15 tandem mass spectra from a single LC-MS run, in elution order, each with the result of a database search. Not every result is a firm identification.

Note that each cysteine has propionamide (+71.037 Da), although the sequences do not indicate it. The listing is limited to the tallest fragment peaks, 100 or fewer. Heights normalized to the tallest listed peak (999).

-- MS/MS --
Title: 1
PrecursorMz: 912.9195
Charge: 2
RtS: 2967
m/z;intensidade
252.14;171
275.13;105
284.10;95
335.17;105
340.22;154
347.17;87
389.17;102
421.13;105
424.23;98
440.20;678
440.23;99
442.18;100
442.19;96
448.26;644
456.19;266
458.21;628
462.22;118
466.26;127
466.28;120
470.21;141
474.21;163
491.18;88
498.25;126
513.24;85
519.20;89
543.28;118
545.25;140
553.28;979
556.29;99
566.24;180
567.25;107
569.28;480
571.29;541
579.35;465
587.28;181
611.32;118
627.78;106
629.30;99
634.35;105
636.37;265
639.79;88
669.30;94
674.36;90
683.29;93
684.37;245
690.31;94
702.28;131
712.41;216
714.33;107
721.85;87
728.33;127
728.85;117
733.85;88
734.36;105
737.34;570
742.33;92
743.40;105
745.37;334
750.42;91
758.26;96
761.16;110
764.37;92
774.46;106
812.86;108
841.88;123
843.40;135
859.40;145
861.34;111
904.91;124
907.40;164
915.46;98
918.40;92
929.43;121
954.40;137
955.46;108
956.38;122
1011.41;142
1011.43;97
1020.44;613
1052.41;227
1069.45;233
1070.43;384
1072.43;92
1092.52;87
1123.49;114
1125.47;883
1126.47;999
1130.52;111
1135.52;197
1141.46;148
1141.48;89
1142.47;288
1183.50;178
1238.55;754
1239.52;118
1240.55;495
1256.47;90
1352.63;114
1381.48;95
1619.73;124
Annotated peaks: 1125.47 -> y11, 1238.55 -> y12, 569.28 -> b5-H2O, 456.19 -> b4-H2O, 587.28 -> b5, 566.24 -> y4, 474.21 -> b4, 954.40 -> y8, 1011.43 -> y9
What it could be:
- (+27.99)-GCITIIGGGDTATCCAK | 35%

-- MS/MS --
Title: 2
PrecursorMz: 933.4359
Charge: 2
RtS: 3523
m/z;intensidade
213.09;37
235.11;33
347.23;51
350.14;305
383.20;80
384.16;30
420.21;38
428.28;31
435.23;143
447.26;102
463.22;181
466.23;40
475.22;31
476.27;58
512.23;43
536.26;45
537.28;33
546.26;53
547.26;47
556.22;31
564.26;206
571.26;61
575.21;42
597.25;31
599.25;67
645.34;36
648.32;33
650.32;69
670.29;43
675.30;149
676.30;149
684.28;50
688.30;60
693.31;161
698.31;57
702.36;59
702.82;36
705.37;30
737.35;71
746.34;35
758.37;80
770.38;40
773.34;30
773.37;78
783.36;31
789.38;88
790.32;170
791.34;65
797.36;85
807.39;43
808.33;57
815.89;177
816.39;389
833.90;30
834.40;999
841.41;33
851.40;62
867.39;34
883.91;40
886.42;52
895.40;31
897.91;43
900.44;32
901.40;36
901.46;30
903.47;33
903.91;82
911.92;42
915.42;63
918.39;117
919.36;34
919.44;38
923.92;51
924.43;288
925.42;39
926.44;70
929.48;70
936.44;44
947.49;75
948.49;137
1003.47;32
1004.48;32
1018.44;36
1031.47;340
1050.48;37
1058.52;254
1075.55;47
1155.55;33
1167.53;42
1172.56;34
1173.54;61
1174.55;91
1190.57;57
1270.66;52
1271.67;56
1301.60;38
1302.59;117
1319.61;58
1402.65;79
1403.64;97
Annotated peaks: 834.40 -> y7, 816.39 -> y14(2+), 350.14 -> b3, 924.43 -> prec-H2O(2+), 1058.52 -> y9, 564.26 -> b5, 463.22 -> b4, 790.32 -> b7-H2O, 693.31 -> b6, 675.30 -> b6-H2O, 435.23 -> a4, 1302.59 -> y11, 1403.64 -> y12, 947.49 -> y8, 737.35 -> y6, 929.48 -> y8-H2O, 650.32 -> y5, 1173.54 -> y10, 688.30 -> internal-PSCESL, 476.27 -> y4, 808.33 -> b7, 546.26 -> b5-H2O, 347.23 -> y3, 575.21 -> internal-PSCES, 919.36 -> b8, 235.11 -> b2, 1155.55 -> y10-H2O
What it could be:
- YADLTEDQ(-17.03)LPSCESLK | 70%

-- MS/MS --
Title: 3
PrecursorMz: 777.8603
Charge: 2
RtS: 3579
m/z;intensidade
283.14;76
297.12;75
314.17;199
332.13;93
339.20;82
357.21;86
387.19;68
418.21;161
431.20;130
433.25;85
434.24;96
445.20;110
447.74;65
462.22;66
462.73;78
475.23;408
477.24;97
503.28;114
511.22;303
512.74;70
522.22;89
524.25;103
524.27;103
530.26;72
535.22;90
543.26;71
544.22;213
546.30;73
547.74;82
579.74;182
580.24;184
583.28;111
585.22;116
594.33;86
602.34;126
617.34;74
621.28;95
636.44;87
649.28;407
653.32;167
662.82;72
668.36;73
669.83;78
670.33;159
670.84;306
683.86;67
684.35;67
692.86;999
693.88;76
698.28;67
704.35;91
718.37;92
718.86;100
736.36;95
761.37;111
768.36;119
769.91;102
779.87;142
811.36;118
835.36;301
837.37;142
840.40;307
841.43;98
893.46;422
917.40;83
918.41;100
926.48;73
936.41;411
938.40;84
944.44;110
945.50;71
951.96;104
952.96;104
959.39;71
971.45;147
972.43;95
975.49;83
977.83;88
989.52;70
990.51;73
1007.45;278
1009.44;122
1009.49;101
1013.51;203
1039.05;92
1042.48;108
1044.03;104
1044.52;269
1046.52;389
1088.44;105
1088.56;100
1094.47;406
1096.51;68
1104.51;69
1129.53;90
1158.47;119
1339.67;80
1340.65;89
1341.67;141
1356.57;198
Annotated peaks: 936.41 -> y7, 475.23 -> y4, 649.28 -> y5, 1094.47 -> y9, 835.36 -> y6, 1007.45 -> y8, 314.17 -> b3, 1356.57 -> y11, 418.21 -> y3, 918.41 -> y7-H2O, 621.28 -> y10(2+), 547.74 -> y9(2+), 530.26 -> b5-H2O
What it could be:
- VVDFSATWCGPCK | 99%

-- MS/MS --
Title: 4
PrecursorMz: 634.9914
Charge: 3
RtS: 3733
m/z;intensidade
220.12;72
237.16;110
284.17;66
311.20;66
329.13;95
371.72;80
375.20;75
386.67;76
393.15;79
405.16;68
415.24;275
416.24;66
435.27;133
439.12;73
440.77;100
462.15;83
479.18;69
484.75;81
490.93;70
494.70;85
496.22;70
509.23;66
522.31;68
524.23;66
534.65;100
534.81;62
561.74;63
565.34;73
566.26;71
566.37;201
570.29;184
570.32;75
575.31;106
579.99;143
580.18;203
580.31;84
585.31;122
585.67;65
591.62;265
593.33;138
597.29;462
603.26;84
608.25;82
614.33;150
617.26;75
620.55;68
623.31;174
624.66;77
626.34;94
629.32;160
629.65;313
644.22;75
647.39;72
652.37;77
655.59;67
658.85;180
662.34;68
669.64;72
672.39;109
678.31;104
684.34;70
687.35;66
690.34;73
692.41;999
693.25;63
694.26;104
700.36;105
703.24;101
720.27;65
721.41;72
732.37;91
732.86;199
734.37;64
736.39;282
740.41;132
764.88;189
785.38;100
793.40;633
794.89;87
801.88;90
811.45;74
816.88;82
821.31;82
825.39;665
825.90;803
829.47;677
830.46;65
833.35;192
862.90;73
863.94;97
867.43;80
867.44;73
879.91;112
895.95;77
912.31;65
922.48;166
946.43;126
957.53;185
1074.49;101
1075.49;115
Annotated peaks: 692.41 -> y6, 829.47 -> y7, 629.65 -> prec-NH3(3+)+i, 415.24 -> y7(2+), 833.35 -> b7, 957.53 -> y8, 658.85 -> y11(2+), 629.32 -> prec-NH3(3+), 593.33 -> y10(2+), 435.27 -> y3, 946.43 -> b8, 1075.49 -> b9+i, 678.31 -> b12(2+), 1074.49 -> b9, 811.45 -> y7-H2O
What it could be:
- (+27.99)-LKGEMMDLQHGSLFLR | 60%

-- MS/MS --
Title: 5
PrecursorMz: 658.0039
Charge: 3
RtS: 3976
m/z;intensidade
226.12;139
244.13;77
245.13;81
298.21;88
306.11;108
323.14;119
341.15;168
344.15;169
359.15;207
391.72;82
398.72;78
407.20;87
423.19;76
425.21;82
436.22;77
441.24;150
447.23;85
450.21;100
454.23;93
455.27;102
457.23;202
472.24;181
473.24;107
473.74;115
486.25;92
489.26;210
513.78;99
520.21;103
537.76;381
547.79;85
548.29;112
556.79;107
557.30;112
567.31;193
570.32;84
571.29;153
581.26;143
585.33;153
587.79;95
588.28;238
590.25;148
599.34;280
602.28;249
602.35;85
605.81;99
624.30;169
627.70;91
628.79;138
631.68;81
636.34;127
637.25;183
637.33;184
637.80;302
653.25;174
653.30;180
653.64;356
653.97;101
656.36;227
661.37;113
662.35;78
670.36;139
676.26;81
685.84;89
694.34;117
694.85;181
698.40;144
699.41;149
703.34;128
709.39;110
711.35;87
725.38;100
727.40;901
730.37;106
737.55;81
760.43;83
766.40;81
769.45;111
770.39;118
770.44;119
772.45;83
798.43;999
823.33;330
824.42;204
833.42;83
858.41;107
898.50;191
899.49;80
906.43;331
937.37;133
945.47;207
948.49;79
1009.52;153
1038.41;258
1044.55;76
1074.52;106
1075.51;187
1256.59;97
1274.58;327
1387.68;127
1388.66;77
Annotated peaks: none
What it could be: none found

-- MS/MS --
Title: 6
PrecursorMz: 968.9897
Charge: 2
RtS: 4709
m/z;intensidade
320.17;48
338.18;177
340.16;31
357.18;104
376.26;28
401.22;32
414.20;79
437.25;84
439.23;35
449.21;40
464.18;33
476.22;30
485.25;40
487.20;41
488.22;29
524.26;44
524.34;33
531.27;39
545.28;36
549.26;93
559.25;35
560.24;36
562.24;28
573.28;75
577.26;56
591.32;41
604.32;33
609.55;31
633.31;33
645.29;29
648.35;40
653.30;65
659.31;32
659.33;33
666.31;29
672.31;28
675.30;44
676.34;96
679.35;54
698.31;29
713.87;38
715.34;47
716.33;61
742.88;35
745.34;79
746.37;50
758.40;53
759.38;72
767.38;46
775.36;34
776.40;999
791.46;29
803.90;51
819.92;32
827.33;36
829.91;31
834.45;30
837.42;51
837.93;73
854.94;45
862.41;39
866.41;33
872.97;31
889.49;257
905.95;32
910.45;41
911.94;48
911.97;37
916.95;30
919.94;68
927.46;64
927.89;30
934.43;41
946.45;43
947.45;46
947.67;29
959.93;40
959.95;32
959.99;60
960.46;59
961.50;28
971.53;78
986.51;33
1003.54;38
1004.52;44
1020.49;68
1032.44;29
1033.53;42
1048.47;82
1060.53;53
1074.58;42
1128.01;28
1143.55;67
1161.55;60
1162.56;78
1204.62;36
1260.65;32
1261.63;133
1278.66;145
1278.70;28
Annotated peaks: none
What it could be: no peptide assigned

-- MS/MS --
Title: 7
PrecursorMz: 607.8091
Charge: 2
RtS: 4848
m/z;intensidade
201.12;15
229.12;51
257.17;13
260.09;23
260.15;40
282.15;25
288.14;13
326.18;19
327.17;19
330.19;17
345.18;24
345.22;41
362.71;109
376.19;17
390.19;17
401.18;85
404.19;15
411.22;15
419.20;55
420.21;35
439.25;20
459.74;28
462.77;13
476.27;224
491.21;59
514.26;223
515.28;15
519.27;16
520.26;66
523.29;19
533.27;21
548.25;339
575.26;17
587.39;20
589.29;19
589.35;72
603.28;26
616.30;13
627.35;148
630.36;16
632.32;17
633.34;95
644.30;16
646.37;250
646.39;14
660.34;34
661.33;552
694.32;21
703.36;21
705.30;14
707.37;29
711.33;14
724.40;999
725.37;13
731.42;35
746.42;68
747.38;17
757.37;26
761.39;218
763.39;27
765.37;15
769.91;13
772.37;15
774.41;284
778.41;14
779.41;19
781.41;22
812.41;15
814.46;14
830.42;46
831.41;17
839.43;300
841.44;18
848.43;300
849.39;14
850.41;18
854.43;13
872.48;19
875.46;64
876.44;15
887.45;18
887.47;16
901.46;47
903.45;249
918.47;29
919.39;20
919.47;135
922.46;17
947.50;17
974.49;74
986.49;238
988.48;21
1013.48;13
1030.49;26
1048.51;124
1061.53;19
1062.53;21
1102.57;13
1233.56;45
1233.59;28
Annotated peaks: 724.40 -> y6, 839.43 -> y7, 986.49 -> y8, 514.26 -> y4, 627.35 -> y5, 362.71 -> y6(2+), 401.18 -> y3, 491.21 -> b4, 229.12 -> b2, 420.21 -> y7(2+), 707.37 -> y6-NH3, 376.19 -> b3, 201.12 -> a2
What it could be:
- DLFDPIIED(-18.01)R | 50%
- DLFDPIIE(-18.01)DR | 40%
Too few site-determining ions to place the modification firmly.

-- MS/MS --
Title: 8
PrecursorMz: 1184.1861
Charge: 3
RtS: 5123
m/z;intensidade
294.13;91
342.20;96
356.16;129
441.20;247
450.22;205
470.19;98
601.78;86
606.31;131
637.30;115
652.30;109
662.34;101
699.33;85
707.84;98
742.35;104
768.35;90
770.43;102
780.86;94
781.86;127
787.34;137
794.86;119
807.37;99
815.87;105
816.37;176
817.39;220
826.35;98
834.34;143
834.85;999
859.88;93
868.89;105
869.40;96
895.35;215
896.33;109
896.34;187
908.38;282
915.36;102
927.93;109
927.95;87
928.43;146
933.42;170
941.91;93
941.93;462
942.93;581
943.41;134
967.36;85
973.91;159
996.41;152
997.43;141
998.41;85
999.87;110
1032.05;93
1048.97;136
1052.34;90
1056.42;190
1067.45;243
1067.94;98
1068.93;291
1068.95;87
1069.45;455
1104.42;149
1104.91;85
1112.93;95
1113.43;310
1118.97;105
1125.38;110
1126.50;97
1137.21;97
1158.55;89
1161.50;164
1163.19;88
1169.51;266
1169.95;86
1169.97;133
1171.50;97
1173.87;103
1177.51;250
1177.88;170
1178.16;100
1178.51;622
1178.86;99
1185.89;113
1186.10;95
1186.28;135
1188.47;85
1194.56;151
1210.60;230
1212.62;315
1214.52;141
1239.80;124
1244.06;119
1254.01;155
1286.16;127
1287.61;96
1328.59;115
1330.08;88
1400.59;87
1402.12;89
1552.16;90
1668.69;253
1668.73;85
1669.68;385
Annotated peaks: 834.85 -> y16(2+), 1178.51 -> prec-NH3(3+), 941.93 -> b16(2+), 1669.68 -> y16+i, 1068.93 -> y19(2+), 908.38 -> y17(2+), 1668.69 -> y16, 1067.45 -> y10, 895.35 -> y8, 450.22 -> y3, 933.42 -> b16-NH3(2+), 996.41 -> y9, 1214.52 -> y11, 794.86 -> b14(2+), 1328.59 -> b24(2+), 1178.16 -> prec-H2O(3+), 707.84 -> b13(2+), 826.35 -> y16-NH3(2+), 859.88 -> b15-NH3(2+), 1400.59 -> b26(2+), 699.33 -> b13-NH3(2+)
What it could be:
- QTFTGHESDINAICFFPN(+0.98)GNAFATGSDDATCR | 55%
- QTFTGHESDINAICFFPNGN(+0.98)AFATGSDDATCR | 35%
Too few site-determining ions to place the modification firmly.

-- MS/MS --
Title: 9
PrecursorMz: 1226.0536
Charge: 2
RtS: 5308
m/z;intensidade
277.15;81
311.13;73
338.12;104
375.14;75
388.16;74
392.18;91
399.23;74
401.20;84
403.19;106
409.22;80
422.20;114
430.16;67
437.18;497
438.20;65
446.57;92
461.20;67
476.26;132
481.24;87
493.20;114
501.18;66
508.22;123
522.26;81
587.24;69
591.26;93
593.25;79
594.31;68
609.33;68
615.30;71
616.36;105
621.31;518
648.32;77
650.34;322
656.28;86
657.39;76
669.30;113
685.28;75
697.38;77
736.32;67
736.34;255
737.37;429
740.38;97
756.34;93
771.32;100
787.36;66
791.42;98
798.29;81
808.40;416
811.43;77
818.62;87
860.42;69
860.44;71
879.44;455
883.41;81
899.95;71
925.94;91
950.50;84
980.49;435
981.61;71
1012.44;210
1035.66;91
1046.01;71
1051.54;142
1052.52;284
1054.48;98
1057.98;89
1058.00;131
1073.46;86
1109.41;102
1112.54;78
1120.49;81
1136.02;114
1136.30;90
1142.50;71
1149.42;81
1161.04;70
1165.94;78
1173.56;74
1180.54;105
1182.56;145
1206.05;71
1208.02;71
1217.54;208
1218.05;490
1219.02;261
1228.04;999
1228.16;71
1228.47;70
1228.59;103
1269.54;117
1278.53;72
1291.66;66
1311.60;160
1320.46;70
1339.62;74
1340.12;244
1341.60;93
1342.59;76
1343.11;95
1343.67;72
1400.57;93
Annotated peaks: 621.31 -> b5, 437.18 -> b3, 1218.05 -> prec-NH3(2+)+i, 879.44 -> y9, 980.49 -> y10, 737.37 -> y7, 808.40 -> y8, 650.34 -> y6, 736.34 -> b6, 1012.44 -> b8, 1217.54 -> prec-NH3(2+), 1311.60 -> y13, 1182.56 -> y12, 1051.54 -> y11, 476.26 -> y4, 508.22 -> b4, 1269.54 -> b10, 338.12 -> b2, 1400.57 -> b11, 883.41 -> b7
What it could be:
- CYVALDFEQEMATAASSSSLEK | 99%

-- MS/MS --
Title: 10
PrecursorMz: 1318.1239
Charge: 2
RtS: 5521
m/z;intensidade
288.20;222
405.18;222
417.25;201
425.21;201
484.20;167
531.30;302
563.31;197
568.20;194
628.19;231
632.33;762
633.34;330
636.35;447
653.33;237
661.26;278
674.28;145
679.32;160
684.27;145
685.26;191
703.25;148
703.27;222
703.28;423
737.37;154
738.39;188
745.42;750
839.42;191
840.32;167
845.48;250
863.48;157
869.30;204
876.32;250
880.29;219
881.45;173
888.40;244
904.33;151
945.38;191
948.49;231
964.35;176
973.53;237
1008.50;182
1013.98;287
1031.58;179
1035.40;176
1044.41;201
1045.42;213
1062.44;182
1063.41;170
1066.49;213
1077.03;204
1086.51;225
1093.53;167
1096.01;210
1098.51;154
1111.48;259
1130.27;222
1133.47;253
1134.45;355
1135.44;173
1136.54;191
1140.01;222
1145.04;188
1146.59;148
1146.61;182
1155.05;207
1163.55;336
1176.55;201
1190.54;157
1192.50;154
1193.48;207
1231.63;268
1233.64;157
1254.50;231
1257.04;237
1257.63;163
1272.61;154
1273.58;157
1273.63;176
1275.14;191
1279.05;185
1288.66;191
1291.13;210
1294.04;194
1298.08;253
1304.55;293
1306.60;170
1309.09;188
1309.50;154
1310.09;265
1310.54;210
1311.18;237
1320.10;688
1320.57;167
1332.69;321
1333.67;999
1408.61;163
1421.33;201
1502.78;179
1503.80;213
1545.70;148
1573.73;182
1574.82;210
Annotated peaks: none
What it could be: no reliable match

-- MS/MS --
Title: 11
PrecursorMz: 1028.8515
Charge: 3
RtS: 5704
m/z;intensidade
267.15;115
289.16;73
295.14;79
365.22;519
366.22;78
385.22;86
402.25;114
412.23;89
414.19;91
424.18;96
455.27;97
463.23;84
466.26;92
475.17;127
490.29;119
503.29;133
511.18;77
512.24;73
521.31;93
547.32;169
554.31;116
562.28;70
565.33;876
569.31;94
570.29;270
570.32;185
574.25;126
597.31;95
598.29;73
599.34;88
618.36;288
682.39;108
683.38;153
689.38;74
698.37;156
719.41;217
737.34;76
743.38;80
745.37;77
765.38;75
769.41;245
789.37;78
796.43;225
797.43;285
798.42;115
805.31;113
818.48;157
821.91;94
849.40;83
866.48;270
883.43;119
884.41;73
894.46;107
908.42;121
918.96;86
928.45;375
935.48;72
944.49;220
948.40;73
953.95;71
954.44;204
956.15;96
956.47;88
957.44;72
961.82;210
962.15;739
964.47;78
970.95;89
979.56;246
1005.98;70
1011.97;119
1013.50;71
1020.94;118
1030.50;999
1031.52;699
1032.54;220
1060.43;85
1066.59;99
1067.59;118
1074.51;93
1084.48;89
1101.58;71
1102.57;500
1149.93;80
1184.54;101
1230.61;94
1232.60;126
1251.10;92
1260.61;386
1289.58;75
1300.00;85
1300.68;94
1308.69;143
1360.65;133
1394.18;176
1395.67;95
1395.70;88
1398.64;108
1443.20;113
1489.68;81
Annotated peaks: 565.33 -> b6, 962.15 -> y28(3+), 1031.52 -> y9, 1102.57 -> y10, 1260.61 -> y24(2+), 797.43 -> y7, 570.29 -> y5, 944.49 -> y8, 719.41 -> b8, 1394.18 -> y27(2+), 547.32 -> b6-H2O, 818.48 -> b9, 683.38 -> y6, 1360.65 -> y12, 475.17 -> internal-SEEE, 1067.59 -> b11+i, 402.25 -> y3, 1066.59 -> b11, 455.27 -> y4-H2O, 521.31 -> internal-PAVPGV, 1074.51 -> y20-H2O(2+), 466.26 -> b5, 385.22 -> y3-NH3, 1489.68 -> y13, 289.16 -> y2, 1013.50 -> y9-H2O
What it could be:
- TVPPAVPGVTFLSGGQSEEEASFNLN(-17.03)AINR | 65%
- TVPPAVPGVTFLSGGQSEEEASFNLNAIN(-17.03)R | 5%
Too few site-determining ions to place the modification firmly.

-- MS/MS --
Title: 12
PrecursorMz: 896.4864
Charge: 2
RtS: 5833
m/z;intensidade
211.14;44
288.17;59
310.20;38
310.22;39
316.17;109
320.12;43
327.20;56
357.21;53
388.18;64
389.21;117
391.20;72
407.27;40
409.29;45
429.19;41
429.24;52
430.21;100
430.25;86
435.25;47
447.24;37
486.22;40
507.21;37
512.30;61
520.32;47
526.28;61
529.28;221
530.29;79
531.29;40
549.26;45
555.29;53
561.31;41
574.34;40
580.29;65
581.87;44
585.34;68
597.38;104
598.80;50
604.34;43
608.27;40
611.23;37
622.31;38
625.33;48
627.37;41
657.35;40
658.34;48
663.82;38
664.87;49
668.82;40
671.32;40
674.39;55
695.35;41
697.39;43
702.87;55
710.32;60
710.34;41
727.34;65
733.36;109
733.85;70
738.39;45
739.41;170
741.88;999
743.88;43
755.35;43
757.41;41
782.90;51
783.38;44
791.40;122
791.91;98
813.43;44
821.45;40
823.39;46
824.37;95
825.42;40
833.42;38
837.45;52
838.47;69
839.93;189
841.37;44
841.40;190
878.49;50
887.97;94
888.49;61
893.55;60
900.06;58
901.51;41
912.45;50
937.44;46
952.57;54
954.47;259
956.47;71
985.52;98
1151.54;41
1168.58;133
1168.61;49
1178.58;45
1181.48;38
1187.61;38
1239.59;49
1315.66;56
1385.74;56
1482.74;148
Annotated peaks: 741.88 -> y15(2+), 954.47 -> y10, 841.40 -> y9, 839.93 -> y17(2+), 739.41 -> b7, 1482.74 -> y15, 791.40 -> y16(2+), 389.21 -> y4, 733.36 -> y15-NH3(2+), 316.17 -> internal-PAF, 824.37 -> y9-NH3, 887.97 -> prec-NH3(2+), 838.47 -> b8, 727.34 -> y8, 526.28 -> y5, 710.32 -> y8-NH3, 327.20 -> internal-NVI, 1385.74 -> b14-H2O, 782.90 -> y16-NH3(2+), 937.44 -> y10-NH3, 823.39 -> y9-H2O, 211.14 -> b2, 757.41 -> b16-H2O(2+), 407.27 -> b4, 821.45 -> b8-NH3
What it could be:
- LPVPAFNVINGGSHAGNK | 99%

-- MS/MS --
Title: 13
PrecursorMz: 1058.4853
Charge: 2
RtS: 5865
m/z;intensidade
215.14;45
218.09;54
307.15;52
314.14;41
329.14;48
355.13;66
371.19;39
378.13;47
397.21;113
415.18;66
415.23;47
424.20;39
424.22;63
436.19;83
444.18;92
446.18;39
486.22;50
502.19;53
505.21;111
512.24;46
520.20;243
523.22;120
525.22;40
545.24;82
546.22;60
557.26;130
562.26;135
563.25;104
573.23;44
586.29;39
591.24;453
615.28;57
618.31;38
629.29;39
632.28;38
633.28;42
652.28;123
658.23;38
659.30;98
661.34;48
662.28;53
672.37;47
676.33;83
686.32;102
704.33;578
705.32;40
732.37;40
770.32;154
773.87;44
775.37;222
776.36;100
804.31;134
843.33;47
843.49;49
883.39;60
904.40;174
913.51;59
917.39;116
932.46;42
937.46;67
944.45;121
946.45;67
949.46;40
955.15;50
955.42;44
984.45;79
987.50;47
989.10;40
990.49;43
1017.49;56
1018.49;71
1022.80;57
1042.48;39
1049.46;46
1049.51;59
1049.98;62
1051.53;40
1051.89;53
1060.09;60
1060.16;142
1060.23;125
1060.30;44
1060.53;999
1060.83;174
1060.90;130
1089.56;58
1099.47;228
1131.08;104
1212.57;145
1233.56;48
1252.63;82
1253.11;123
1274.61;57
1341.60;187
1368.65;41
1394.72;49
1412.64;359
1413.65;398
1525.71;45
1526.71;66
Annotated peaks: 704.33 -> b7, 591.24 -> b6, 1413.65 -> y12+i, 1412.64 -> y12, 520.20 -> b5, 1099.47 -> y9, 775.37 -> b8, 1341.60 -> y11, 904.40 -> b9, 770.32 -> y6, 1212.57 -> y10, 397.21 -> y3, 563.25 -> a6, 686.32 -> b7-H2O, 676.33 -> a7, 984.45 -> y8, 1018.49 -> b10+i, 415.18 -> internal-DDAI, 1526.71 -> y13+i, 1049.98 -> prec-NH3(2+), 883.39 -> y7, 1017.49 -> b10, 502.19 -> b5-H2O, 1233.56 -> b12, 378.13 -> internal-FDD, 1049.46 -> prec-H2O(2+), 1525.71 -> y13, 573.23 -> b6-H2O, 371.19 -> internal-DAIA
What it could be:
- AAFDDAIAELDTLS(+27.99)EESYK | 85%

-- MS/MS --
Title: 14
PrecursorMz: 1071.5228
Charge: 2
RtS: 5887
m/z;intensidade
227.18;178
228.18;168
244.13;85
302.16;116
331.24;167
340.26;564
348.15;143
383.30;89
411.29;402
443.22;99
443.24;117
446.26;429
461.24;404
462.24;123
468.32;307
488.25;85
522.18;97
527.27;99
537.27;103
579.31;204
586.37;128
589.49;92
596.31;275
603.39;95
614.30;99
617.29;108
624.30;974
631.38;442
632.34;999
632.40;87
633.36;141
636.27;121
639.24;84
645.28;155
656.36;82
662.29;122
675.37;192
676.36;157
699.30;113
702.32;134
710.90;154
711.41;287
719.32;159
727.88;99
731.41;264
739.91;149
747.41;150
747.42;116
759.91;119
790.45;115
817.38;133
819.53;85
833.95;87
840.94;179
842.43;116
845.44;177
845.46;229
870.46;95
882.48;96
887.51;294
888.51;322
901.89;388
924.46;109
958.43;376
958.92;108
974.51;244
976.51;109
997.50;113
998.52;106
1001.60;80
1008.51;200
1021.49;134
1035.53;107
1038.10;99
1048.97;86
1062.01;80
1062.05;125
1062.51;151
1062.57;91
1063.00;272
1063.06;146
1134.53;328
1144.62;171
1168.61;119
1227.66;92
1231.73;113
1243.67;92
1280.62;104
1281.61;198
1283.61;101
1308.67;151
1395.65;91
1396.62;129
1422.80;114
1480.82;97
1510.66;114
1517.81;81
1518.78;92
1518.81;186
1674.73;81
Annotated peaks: 632.34 -> y5, 340.26 -> b3, 631.38 -> b6, 446.26 -> y4, 411.29 -> b4, 901.89 -> y15(2+), 958.43 -> y16(2+), 1134.53 -> y9, 468.32 -> b5, 1063.00 -> prec-NH3(2+), 731.41 -> y6, 845.46 -> y7, 1008.51 -> b9, 1281.61 -> y10, 227.18 -> b2, 331.24 -> y3, 1062.51 -> prec-H2O(2+), 1396.62 -> y11, 1510.66 -> b13, 603.39 -> a6, 383.30 -> a4, 1674.73 -> y13
What it could be:
- LLLAGYDDFN(+0.98)CNVWDALK | 80%
- LLLAGYDDFNCN(+0.98)VWDALK | 15%
Too few site-determining ions to place the modification firmly.

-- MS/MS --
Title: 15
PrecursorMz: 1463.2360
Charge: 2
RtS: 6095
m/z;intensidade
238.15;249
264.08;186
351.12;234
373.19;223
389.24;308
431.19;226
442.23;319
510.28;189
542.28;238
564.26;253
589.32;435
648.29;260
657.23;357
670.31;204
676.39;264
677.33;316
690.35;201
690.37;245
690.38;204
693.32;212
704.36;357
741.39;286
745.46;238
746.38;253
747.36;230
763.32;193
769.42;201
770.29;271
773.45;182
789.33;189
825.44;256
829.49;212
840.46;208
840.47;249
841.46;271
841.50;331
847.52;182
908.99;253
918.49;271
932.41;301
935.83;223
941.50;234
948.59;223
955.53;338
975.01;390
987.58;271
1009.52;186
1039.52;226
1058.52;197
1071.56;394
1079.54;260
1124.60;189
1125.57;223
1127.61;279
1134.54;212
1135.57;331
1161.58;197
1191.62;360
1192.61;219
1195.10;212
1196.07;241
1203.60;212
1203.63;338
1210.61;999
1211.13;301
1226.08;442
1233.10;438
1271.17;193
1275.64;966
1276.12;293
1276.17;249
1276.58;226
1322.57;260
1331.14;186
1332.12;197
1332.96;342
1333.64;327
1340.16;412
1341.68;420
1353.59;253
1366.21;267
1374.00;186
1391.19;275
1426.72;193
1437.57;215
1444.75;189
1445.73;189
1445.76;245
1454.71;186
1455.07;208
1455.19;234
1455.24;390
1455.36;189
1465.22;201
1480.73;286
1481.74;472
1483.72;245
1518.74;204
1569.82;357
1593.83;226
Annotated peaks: 1481.74 -> y13+i, 589.32 -> y5, 1340.16 -> y24(2+), 1135.57 -> y20(2+), 389.24 -> y3, 1276.12 -> y23(2+), 1480.73 -> y13, 690.37 -> y6, 1039.52 -> b10-NH3, 1593.83 -> y14, 1203.60 -> b11, 840.46 -> b8, 769.42 -> b7, 1445.73 -> b13, 1331.14 -> y24-H2O(2+), 1454.71 -> prec-NH3(2+)
What it could be:
- VFQPSPLASQ(+0.98)FELPGDFFNLTAEEIK | 35%
- VFQ(+0.98)PSPLASQFELPGDFFNLTAEEIK | 25%
- VFQPSPLASQFELPGDFFN(+0.98)LTAEEIK | 10%
Too few site-determining ions to place the modification firmly.

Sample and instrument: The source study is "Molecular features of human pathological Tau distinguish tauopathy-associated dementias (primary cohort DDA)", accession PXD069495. The sample analysed here came from Homo sapiens. The digestion used trypsin. For these measurements the instrument was timsTOF Pro.